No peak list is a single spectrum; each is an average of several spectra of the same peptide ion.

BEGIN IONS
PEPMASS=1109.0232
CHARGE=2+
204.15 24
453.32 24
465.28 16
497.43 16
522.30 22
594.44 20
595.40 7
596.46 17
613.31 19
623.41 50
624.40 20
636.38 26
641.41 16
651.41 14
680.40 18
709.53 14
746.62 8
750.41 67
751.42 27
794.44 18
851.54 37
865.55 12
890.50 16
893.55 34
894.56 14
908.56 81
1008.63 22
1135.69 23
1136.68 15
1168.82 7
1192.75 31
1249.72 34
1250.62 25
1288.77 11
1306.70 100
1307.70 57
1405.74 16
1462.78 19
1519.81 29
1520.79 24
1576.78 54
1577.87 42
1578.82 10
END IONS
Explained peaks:
- 204.15: y(2) +GK
- 465.28: y(5) +FGG
- 522.30: y(6) +G
- 636.38: y(8) +GG
- 750.41: y(10) +GG
- 851.54: y(11) +T
- 908.56: y(12) +G
- 1135.69: y(15) +GGL
- 1192.75: y(16) +G
- 1249.72: y(17) +G
- 1306.70: y(18) +G
- 1405.74: y(19) +V
- 1462.78: y(20) +G
- 1519.81: y(21) +G
- 1576.78: y(22) +G
- 641.41: b(10)
- 890.50: y(12)-H2O
- 1288.77: y(18)-H2O
- 453.32: b(8)-H2O
- 623.41: b(10)-H2O
- 680.40: b(11)-H2O
- 794.44: b(13)-H2O
- 893.55: b(14)-H2O
- 613.31: a(10)
- 624.40: b(10)-H2O isotope
- 751.42: y(10) isotope
- 894.56: b(14)-H2O isotope
- 1136.68: y(15) isotope
- 1250.62: y(17) isotope
- 1307.70: y(18) isotope
- 1520.79: y(21) isotope
- 1577.87: y(22) isotope
Assignment: GGGAGGGGGLGGGVGGGGGLGTGGGGGFGGGK
Posterior probability: 0.90
Could also be: none
Modified residues: none; Matched intensity: 87%; Bonds covered: 15 of 31

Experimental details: Sample species: Zea mays. Fragmentation | HCD. The fragment scans are low resolution (about ±0.5 m/z).